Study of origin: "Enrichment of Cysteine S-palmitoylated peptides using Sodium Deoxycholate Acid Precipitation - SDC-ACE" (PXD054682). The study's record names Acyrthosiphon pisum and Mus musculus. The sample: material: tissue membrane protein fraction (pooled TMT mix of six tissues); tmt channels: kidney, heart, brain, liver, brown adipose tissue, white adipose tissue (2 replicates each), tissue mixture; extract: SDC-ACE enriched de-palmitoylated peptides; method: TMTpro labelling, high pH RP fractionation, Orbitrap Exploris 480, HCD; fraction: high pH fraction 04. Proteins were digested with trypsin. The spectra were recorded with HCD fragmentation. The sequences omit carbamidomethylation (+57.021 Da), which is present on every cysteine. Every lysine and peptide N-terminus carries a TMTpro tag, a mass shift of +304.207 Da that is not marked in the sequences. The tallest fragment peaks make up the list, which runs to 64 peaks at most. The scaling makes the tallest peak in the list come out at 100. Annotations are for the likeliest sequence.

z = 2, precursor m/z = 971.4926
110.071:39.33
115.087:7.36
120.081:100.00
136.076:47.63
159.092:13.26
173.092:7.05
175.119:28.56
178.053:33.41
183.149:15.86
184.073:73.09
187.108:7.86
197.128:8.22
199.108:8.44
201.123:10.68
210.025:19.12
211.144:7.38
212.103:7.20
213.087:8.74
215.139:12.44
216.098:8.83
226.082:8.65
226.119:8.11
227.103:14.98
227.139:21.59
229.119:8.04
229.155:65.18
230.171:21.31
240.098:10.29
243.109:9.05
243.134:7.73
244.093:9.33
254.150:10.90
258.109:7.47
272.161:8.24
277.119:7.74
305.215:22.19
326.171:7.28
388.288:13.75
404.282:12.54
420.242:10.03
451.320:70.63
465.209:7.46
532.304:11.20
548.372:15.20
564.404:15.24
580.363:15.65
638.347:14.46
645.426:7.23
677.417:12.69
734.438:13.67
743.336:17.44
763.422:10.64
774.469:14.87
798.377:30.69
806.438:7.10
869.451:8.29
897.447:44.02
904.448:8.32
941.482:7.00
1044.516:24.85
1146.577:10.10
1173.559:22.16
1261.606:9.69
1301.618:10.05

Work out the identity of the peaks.
mz,ion
229.155,y2
420.242,b1
638.347,b3
798.377,b4
897.447,b5
1044.516,b6
1173.559,b7
1301.618,b8
211.144,y2-H2O
869.451,a5
120.081,imm F
305.215,whole tag

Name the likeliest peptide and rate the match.
DAFCVFEQNQGLPL
Estimated probability: 99%
Other candidates: none

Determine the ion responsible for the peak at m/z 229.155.
What appears at m/z 229.155 is y2, namely the last 2 residues (PL), charge 1+.

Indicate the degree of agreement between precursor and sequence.
A theoretical m/z of 971.4886 puts the error at +4.1 ppm.